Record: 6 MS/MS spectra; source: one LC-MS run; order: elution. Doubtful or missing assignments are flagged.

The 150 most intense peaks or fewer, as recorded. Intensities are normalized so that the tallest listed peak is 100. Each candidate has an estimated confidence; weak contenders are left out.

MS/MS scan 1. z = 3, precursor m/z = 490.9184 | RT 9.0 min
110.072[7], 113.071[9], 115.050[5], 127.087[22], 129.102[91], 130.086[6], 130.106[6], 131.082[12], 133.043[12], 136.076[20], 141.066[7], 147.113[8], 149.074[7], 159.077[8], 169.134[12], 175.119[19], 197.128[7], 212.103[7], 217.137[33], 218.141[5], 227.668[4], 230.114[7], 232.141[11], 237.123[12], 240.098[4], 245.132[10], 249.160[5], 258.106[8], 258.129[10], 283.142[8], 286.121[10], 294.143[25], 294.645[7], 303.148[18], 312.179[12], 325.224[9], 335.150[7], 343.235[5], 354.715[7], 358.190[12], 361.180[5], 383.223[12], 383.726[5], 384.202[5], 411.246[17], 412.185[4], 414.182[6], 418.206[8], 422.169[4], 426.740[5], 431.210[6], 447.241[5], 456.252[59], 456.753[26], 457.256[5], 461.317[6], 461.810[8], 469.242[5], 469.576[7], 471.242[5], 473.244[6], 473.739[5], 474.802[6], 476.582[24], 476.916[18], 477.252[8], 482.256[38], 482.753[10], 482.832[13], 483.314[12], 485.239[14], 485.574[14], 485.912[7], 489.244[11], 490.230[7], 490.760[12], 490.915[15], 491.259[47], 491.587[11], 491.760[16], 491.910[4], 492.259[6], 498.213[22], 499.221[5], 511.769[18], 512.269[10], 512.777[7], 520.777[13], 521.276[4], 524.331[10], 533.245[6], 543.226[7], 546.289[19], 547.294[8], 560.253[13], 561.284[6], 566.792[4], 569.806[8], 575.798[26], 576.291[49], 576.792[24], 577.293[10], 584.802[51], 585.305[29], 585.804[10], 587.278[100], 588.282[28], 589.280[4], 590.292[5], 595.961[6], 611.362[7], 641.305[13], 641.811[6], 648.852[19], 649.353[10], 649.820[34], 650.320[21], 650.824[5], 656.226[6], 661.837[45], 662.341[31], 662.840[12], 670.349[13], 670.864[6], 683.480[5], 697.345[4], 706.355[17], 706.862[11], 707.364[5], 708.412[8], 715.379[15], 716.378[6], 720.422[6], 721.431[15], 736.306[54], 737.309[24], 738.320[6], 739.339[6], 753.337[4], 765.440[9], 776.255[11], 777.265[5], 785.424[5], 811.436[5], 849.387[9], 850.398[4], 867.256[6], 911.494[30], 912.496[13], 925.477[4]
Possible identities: {"MK(carb)QEPVKPEEGR": "55%", "(carb)-MKQEPVKPEEGR": "30%"}
Same sequence; the site is what is uncertain.
Measured neutral mass: 1469.733 Da
Peak assignments (top candidate): PV-CO internal (169.134), y1 (175.119), PV internal (197.128), QE-CO internal (230.114), y2 (232.141), QE-H2O internal (240.098), QE internal (258.106), b2-NH3 (286.121), y5^2 (294.143), y5^2 M+1 (294.645), b2 (303.148), PVK internal (325.224), y6^2 (358.190), y3 (361.180), b3-NH3 (414.182), b3 (431.210), y8-H2O^2 (447.241), y8^2 (456.252), y8^2 M+1 (456.753), y8^2 M+2 (457.256), b8-H2O^2 (482.256), b8-H2O^2 M+1 (482.753), parent-NH3^3 (485.239), parent-NH3^3 M+1 (485.574), parent-NH3^3 M+2 (485.912), parent^3 (490.915), y9-H2O^2 (511.769), y9-H2O^2 M+1 (512.269), y9^2 (520.777), y9^2 M+1 (521.276), b4-NH3 (543.226), b4 (560.253), y10-H2O^2 (575.798), y10-NH3^2 (576.291), y10-NH3^2 M+1 (576.792), y10-NH3^2 M+2 (577.293), y10^2 (584.802), y10^2 M+1 (585.305), y10^2 M+2 (585.804), y5 (587.278), y5 M+1 (588.282), y5 M+2 (589.280), y11-NH3^2 (661.837), y11-NH3^2 M+1 (662.341), y11-NH3^2 M+2 (662.840), y11^2 (670.349), y6 (715.379), y6 M+1 (716.378), b6-NH3 (739.339), y8 (911.494), y8 M+1 (912.496)

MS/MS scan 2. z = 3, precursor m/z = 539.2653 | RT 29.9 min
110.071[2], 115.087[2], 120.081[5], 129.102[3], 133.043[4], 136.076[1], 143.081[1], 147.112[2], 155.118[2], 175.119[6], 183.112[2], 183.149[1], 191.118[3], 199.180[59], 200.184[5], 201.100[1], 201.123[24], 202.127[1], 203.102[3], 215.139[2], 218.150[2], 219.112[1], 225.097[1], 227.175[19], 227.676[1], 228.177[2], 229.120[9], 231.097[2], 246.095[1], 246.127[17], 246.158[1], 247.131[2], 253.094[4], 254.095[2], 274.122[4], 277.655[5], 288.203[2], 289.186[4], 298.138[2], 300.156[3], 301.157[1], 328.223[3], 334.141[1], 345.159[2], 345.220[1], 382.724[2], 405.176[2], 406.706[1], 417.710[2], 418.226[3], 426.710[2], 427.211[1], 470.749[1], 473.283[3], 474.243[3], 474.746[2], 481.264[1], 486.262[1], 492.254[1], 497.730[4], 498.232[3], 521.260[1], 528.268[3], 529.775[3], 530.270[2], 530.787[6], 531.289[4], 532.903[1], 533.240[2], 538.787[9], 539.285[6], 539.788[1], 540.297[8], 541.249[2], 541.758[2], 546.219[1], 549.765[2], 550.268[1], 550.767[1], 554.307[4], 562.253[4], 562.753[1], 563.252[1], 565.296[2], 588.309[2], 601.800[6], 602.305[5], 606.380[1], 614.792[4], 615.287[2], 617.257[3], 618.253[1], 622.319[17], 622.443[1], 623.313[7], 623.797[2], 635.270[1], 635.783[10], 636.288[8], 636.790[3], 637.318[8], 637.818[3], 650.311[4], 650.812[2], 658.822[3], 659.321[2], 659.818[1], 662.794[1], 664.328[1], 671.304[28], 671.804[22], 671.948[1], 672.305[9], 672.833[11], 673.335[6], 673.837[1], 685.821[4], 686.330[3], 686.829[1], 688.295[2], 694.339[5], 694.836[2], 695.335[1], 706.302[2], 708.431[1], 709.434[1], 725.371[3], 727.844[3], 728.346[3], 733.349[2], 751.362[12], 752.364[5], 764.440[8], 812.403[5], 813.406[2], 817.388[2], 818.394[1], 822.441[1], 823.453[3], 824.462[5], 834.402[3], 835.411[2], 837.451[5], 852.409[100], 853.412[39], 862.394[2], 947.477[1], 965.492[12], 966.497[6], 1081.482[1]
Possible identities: {"DLAAFDK(carb)SHDQAVR": "85%", "something else": "15%"}
Mods: carbamylation on K7; Elemental formula: C68H106N22O24; Monoisotopic mass: 1614.7750 Da; Measured neutral mass: 1614.774 Da; Order not shown by the fragments: D1-L2, A4-F5, A12-V13
Peak assignments: H immonium (110.071), F immonium (120.081), y1 (175.119), a2 (201.123), a2 M+1 (202.127), b2 (229.120), b3 (300.156), b3 M+1 (301.157), y3 (345.220), y7^2 (406.706), y4 (473.283), y8^2 (492.254), y9-NH3^2 (541.249), y9^2 (549.765), y9^2 M+1 (550.268), y9^2 M+2 (550.767), y5 (588.309), y10-NH3^2 (614.792), y11-NH3^2 (650.311), y11-NH3^2 M+1 (650.812), y11^2 (658.822), y11^2 M+1 (659.321), y11^2 M+2 (659.818), b12-H2O^2 (662.794), y12-NH3^2 (685.821), y12^2 (694.339), y12^2 M+1 (694.836), y12^2 M+2 (695.335), y6 (725.371), y7 (812.403), y7 M+1 (813.406), y8-H2O (965.492), y8-H2O M+1 (966.497)

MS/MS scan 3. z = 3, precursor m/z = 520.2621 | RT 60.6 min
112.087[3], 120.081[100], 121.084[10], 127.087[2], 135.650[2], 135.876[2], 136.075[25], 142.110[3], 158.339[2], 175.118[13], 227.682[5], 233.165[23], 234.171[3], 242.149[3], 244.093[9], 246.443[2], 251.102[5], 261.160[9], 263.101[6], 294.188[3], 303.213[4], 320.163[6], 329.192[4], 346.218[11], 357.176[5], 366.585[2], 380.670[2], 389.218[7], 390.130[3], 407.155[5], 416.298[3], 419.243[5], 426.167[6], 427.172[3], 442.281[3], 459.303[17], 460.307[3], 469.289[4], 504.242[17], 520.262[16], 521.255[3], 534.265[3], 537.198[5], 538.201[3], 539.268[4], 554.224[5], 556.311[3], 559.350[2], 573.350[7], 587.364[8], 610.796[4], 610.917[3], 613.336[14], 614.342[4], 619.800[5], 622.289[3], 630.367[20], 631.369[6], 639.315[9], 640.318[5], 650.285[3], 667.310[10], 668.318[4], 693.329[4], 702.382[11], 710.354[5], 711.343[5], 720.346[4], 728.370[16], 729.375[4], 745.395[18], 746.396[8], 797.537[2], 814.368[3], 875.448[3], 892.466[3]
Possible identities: {"FLQDYFDGNLK(carb)R": "90%"}
Mods: carbamylation on K11; Elemental formula: C71H103N19O21; Monoisotopic mass: 1557.7576 Da; Measured neutral mass: 1557.764 Da; Order not shown by the fragments: F1-L2
Peak assignments: R-NH3 immonium (112.087), F immonium (120.081), F immonium M+1 (121.084), Y immonium (136.075), y1 (175.118), a2 (233.165), a2 M+1 (234.171), LQ internal (242.149), QD internal (244.093), b2 (261.160), FD internal (263.101), y2-NH3 (329.192), y2 (346.218), LQD internal (357.176), b3 (389.218), QDY internal (407.155), DYF internal (426.167), DYF internal M+1 (427.172), y3-NH3 (442.281), y3 (459.303), y3 M+1 (460.307), b4 (504.242), parent^3 (520.262), QDYF internal (554.224), y4-NH3 (556.311), y4 (573.350), y5-NH3 (613.336), y5-NH3 M+1 (614.342), y5 (630.367), y5 M+1 (631.369), a5 (639.315), a5 M+1 (640.318), b5-NH3 (650.285), b5 (667.310), b5 M+1 (668.318), y6-NH3 (728.370), y6-NH3 M+1 (729.375), y6 (745.395), y6 M+1 (746.396), b6 (814.368), y7-NH3 (875.448), y7 (892.466)

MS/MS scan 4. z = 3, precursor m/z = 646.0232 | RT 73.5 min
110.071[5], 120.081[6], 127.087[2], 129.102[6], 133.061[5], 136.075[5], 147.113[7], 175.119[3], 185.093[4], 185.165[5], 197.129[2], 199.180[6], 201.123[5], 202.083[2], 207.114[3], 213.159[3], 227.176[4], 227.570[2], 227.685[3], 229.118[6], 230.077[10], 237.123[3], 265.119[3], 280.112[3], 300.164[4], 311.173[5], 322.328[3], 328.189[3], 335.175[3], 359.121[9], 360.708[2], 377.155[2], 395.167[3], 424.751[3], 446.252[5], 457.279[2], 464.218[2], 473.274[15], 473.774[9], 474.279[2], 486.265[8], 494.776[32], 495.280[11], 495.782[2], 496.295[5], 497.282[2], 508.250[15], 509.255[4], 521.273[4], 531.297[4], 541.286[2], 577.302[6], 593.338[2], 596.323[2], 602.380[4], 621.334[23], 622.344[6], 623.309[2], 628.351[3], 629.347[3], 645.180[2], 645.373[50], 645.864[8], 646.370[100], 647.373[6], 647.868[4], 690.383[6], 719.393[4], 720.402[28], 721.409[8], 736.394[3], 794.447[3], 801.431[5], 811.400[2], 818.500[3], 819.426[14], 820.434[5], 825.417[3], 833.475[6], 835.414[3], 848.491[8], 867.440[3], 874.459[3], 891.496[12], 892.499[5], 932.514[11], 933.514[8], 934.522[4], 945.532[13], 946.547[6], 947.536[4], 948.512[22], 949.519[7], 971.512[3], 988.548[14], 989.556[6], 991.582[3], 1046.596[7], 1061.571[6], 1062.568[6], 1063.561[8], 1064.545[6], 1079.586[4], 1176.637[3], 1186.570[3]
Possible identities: {"HEQILVLDPPTDLK(carb)FK": "85%", "HEQILVLDPPTDLKFK(carb)": "5%"}
Same sequence; the site is what is uncertain.
Mods: carbamylation on K14; Elemental formula: C89H142N22O26; Monoisotopic mass: 1935.0466 Da; Measured neutral mass: 1935.048 Da; Order not shown by the fragments: H1-Q3, T11-L13, K14-F15
Peak assignments (top candidate): H immonium (110.071), F immonium (120.081), y1-H2O (129.102), y1 (147.113), LV-CO internal (185.165), IL-CO internal (199.180), LD-CO internal (201.123), LV internal (213.159), IL internal (227.176), LD internal (229.118), b5^2 (311.173), VLD internal (328.189), b6^2 (360.708), b3-H2O (377.155), b3 (395.167), y7^2 (446.252), y8-NH3^2 (486.265), y8^2 (494.776), y8^2 M+1 (495.280), y8^2 M+2 (495.782), b4 (508.250), b4 M+1 (509.255), a5 (593.338), b5 (621.334), b6 (720.402), b6 M+1 (721.409), b13^2 (736.394), y6 (794.447), b7 (833.475), y7-NH3 (874.459), y7 (891.496), y7 M+1 (892.499), b8 (948.512), b8 M+1 (949.519), y8-NH3 (971.512), y8 (988.548), y8 M+1 (989.556)

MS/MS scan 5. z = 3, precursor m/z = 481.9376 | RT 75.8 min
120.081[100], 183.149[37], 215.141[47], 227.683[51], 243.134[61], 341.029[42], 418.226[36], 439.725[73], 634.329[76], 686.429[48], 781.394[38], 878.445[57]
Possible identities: {"IEIPLPFGGK(carb)SSR": "35%", "something else": "65%"}
Measured neutral mass: 1442.791 Da
Peak assignments: F immonium (120.081), a2 (215.141), b2 (243.134), y8^2 (439.725), y6 (634.329), y7 (781.394), y8 (878.445)

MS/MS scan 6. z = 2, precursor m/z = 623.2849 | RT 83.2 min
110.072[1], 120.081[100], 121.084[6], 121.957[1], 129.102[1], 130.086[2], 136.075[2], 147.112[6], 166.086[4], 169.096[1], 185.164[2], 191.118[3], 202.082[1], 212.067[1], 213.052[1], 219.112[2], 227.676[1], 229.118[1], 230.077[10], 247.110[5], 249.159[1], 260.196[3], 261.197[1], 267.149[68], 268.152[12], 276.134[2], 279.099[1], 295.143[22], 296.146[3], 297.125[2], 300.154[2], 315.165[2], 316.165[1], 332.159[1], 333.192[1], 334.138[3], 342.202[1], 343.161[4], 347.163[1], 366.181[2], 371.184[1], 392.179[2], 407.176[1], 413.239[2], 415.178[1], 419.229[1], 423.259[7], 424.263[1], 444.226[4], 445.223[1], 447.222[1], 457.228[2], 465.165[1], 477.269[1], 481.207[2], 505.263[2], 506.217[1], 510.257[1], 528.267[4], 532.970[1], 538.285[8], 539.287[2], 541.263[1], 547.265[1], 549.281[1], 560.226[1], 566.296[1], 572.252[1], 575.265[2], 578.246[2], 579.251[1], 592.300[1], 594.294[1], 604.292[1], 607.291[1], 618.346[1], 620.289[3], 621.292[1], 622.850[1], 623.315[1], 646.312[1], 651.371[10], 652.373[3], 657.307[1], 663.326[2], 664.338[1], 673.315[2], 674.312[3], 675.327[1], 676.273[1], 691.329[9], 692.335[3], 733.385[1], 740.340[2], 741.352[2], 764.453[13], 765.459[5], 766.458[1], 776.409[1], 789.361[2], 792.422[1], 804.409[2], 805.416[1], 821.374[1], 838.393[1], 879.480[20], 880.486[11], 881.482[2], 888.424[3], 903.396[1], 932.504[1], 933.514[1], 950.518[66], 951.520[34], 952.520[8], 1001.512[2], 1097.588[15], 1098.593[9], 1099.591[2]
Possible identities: {"DNIYPAFQMF": "90%"}
Mods: none; Elemental formula: C59H80N12O16S; Monoisotopic mass: 1244.5536 Da; Measured neutral mass: 1244.555 Da; Order not shown by the fragments: D1-N2, P5-A6
Peak assignments: F immonium (120.081), F immonium M+1 (121.084), Y immonium (136.075), y1 (166.086), a2 (202.082), b2-H2O (212.067), b2-NH3 (213.052), b2 (230.077), y2 (297.125), a3 (315.165), PAF internal (316.165), YPA internal (332.159), b3 (343.161), y3-H2O (407.176), PAFQ internal (444.226), b4 (506.217), y4 (572.252), PAFQM internal (575.265), a6 (646.312), b6 (674.312), y6 (740.340), b7 (821.374), y7 (903.396)

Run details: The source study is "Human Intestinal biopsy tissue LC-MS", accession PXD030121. The biological material was derived from Homo sapiens. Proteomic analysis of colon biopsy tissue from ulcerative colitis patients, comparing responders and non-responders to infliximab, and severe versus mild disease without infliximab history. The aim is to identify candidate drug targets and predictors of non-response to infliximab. Biopsy ground in liquid nitrogen, TCA/acetone precipitation, urea solubilisation, reduction/alkylation, trypsin digestion; EASY-nLC 1200 nanoflow LC, Orbitrap Exploris 480, label-free. Sample details: material: colon biopsy tissue; clinical group: severe ulcerative colitis; treatment: none (no infliximab history). Proteolysis: trypsin. The instrument in this experiment was Orbitrap Exploris 480; ions were fragmented by HCD.